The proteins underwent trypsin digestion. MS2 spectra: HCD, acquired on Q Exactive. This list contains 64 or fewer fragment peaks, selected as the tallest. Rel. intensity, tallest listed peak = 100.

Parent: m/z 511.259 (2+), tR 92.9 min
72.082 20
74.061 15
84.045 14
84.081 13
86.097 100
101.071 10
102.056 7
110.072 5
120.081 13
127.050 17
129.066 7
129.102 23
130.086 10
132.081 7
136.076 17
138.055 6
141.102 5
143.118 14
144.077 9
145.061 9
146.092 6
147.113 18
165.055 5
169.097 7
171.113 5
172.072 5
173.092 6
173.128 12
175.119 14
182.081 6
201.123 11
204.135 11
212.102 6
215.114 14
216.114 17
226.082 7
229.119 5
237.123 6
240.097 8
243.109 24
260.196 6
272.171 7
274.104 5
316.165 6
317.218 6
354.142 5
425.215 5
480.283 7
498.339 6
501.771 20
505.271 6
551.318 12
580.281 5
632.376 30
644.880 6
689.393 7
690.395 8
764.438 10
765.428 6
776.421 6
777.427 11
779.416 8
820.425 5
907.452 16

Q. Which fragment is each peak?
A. {"147.113": "y1 +K", "204.135": "y2 +G", "317.218": "y3 +L", "632.376": "y6 +PAF", "779.416": "y7 +M(ox)", "172.072": "b1 +(cam)-N", "243.109": "b2 +A", "129.102": "y1-H2O", "130.086": "y1-NH3", "226.082": "b2-NH3", "144.077": "a1", "215.114": "a2", "316.165": "PAF internal", "84.081": "imm. K-NH3", "86.097": "imm. L/I", "120.081": "imm. F"}

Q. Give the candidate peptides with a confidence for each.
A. (cam)-NAM(ox)PAFLGK
Reliability: good, 85%

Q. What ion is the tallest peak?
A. m/z 86.097 is due to imm. L/I, that is, the immonium ion of leucine or isoleucine.